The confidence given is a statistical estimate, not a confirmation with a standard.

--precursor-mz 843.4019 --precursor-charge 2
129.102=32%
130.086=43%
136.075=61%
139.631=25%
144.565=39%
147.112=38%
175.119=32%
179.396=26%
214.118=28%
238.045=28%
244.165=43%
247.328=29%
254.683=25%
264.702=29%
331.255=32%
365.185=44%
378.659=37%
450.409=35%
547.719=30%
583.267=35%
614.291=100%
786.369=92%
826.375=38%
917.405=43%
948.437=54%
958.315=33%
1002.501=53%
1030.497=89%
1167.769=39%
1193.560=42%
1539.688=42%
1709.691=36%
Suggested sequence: RTVEGQDMLYQSMK
Conf.: probable
PTMs: none; Chemical formula: C70H116N20O24S2; Monoisotopic mass: 1684.7913 Da; Matched intensity: 43%; From protein: AP complex subunit beta (ap1b1, A0A8C4IGX0); Taxon: Dicentrarchus labrax; Precursor neutral mass: 1684.789 Da
Interpreted peaks:
129.102 → y1-H2O
130.086 → y1-NH3
136.075 → immonium Y
147.112 → y1
365.185 → y3
786.369 → b7
917.405 → b8
1002.501 → a9
1030.497 → b9
1193.560 → b10
1539.688 → b13

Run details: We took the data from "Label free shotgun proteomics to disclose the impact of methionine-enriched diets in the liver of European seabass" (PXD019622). Organism(s): Dicentrarchus labrax. Proteolysis was carried out with trypsin. MS/MS acquired on Q Exactive.